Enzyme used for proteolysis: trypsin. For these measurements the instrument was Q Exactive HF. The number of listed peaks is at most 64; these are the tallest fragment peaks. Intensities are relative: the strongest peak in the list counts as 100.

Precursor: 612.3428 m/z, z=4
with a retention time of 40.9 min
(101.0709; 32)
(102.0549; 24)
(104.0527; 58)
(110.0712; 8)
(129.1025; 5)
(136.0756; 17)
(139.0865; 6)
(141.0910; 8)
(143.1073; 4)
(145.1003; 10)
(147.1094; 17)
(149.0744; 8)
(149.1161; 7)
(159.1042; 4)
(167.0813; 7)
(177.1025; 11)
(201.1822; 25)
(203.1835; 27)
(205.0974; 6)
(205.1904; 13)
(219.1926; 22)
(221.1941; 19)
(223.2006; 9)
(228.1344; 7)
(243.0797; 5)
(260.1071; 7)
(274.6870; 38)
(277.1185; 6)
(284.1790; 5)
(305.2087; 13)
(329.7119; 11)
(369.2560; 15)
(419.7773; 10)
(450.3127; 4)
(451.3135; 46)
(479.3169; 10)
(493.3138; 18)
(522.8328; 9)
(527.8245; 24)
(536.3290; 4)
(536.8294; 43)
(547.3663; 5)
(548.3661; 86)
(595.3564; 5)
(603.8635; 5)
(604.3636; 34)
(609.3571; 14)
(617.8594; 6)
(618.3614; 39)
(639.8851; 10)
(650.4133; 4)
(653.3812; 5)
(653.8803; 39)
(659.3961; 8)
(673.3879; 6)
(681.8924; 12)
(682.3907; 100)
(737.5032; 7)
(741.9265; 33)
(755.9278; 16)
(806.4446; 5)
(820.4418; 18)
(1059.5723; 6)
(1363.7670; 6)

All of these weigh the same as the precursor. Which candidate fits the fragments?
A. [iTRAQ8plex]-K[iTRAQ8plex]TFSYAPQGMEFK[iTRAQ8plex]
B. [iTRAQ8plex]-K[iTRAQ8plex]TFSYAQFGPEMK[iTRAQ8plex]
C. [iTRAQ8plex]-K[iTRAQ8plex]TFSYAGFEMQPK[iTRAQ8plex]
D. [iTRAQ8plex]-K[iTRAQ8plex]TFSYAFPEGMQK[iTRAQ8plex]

C, [iTRAQ8plex]-K[iTRAQ8plex]TFSYAGFEMQPK[iTRAQ8plex].

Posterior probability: 0.99
Assignments:
immonium Q: 101.07
immonium E: 102.05
immonium M: 104.05
immonium Y: 136.08
int GF-CO: 177.10
int GF: 205.10
y(2)²⁺: 274.69
tag ion: 305.21
b(1)²⁺: 369.26
b(2)²⁺: 419.78
y(1): 451.31
b(3)²⁺: 493.31
b(4)-H2O²⁺: 527.82
b(4)²⁺: 536.83
y(2): 548.37
b(5)-H2O²⁺: 609.36
b(5)²⁺: 618.36
b(6)²⁺: 653.88
y(3)-NH3: 659.40
b(7)-H2O²⁺: 673.39
b(7)²⁺: 682.39
b(1): 737.50
b(8)²⁺: 755.93
b(9)²⁺: 820.44
b(7): 1363.77